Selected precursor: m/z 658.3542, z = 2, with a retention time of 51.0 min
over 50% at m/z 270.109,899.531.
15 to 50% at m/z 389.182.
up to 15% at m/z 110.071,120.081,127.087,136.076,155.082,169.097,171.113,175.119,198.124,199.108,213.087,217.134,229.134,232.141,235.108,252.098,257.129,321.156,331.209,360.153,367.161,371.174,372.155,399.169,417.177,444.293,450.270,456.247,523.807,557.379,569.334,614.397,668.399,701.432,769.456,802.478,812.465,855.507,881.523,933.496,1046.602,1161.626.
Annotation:
  175.119 y1
  232.141 y2
  331.209 y3
  444.293 y4
  557.379 y5
  614.397 y6
  701.432 y7
  802.478 y8
  899.531 y9
  450.270 y9++
  1046.602 y10
  523.807 y10++
  1161.626 y11
  155.082 b2
  270.109 b3
  417.177 b4
  881.523 y9-H2O
  252.098 b3-H2O
  399.169 b4-H2O
  127.087 a2
  389.182 a4
  171.113 internal-GL
  199.108 internal-PT
  213.087 internal-PD
  360.153 internal-PDF
  456.247 internal-PTSGL
  120.081 immonium F
Assignment: GPDFPTSGLIVGR
Probability: 99%
Modified residues: none | Molecular formula: C59H94N16O18 | Precursor mass error: +0.5 ppm | Share of listed intensity explained: 91% | Cleavages seen: 11 of 12 | Protein's organism: Frankia alni | Stretches of unproven order: G1-P2

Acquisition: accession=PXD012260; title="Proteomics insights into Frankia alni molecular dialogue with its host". Sample origin: Frankia alni ACN14a. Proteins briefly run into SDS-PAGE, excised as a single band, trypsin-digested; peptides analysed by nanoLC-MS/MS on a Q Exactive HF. Recorded for this sample: strain: ACN14a. The proteins had been digested by trypsin.